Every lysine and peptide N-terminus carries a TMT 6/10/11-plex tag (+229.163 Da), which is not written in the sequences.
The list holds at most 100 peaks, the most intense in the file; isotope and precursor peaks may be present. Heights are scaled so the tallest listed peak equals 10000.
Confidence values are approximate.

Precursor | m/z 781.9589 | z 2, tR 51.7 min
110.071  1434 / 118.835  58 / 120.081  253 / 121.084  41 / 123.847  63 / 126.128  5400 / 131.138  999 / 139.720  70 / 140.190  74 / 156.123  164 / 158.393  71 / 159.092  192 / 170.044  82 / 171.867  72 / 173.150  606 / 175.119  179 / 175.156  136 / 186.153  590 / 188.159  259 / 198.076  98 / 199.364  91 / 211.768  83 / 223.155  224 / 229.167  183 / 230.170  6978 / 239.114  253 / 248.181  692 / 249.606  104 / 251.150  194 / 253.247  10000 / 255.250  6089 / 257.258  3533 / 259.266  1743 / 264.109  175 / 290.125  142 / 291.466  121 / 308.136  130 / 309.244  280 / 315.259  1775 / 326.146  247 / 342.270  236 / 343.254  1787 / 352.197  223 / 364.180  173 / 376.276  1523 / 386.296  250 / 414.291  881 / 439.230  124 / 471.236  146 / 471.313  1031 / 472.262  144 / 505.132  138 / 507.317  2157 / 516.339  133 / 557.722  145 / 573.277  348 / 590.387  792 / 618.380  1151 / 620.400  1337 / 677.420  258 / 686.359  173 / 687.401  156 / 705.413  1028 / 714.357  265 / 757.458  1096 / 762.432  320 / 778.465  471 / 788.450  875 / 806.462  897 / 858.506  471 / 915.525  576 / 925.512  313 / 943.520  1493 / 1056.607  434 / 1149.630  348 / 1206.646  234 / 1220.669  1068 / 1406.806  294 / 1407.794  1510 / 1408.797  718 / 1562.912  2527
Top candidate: IAGFSTHLMK
Estimated confidence: confident, 99%
Modifications: only the fixed ones | Elemental formula: C66[13C]8H121N15[15N]2O17S | Calculated mass: 1561.9056 Da | Mass error: -1.5 ppm | Bond coverage: 9 of 9 | Observed mass: 1561.903 Da
Peaks accounted for:
110.071	imm. H
120.081	imm. F
121.084	imm. F M+1
126.128	reporter ion
131.138	reporter ion
230.170	intact tag
308.136	int(STH-H2O)
315.259	a1
326.146	int(STH)
343.254	b1
352.197	int(THL)
376.276	y1
386.296	a2
414.291	b2
439.230	int(STHL)
471.313	b3
472.262	b7²⁺
507.317	y2
590.387	a4
618.380	b4
620.400	y3
677.420	a5
687.401	b5-H2O
705.413	b5
757.458	y4
778.465	a6
788.450	b6-H2O
806.462	b6
858.506	y5
915.525	a7
925.512	b7-H2O
943.520	b7
1056.607	b8
1149.630	y8
1220.669	y9
1562.912	p

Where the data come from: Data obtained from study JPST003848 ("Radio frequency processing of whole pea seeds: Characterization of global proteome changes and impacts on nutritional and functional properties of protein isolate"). Sample: Lathyrus oleraceus subsp. oleraceus. Recorded for this sample: material: seed protein isolate. The peptides come from proteins digested with trypsin. Mass spectrometer: Q Exactive.